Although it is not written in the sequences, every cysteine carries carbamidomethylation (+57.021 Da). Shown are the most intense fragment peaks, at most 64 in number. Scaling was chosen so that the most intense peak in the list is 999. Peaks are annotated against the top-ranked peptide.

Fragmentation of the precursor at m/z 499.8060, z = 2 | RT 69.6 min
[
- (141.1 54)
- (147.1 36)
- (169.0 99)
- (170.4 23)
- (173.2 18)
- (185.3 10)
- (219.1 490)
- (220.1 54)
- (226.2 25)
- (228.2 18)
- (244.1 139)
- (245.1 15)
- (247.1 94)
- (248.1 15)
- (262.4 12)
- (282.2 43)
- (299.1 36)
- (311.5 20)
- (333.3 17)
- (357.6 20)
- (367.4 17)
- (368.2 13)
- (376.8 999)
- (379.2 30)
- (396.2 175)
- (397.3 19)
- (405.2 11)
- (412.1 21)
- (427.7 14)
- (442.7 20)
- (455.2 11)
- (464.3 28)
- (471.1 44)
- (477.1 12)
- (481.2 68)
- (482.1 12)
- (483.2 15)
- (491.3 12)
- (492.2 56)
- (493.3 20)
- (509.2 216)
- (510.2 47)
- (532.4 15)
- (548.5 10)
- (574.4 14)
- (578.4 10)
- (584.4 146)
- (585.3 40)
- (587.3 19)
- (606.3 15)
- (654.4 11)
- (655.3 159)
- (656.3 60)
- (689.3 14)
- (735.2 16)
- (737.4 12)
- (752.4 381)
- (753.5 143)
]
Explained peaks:
  147.1 y1 +K
  244.1 y2 +P
  471.1 y4 +NI
  584.4 y5 +L
  655.3 y6 +A
  752.4 y7 +P
  376.8 y7++
  247.1 b2 +FV
  226.2 y2-H2O
  219.1 a2
  585.3 y5 M+1
  656.3 y6 M+1
  753.5 y7 M+1
Sequence: FVPALNIPK
Match probability: 99%
Close rivals: n/a
Mods: none
Elemental formula: C49H79N11O11
Theoretical neutral mass: 997.5961 Da
Precursor mass error: +1.4 ppm
Matched intensity: 66%
Backbone bonds with an ion: 6 of 8
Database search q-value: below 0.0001
Protein's organism: Filifactor alocis
Residues whose order the peaks leave open: F1-V2, N6-I7

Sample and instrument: This sample is of Filifactor alocis origin. Experimental condition: material: cells; medium: fastidious anaerobe agar; time: 3 days; extract: tryptic digest (PreOmics iST). The sample was digested using trypsin. Acquisition: HCD on Orbitrap Fusion. Fragment tolerance: 0.5 m/z.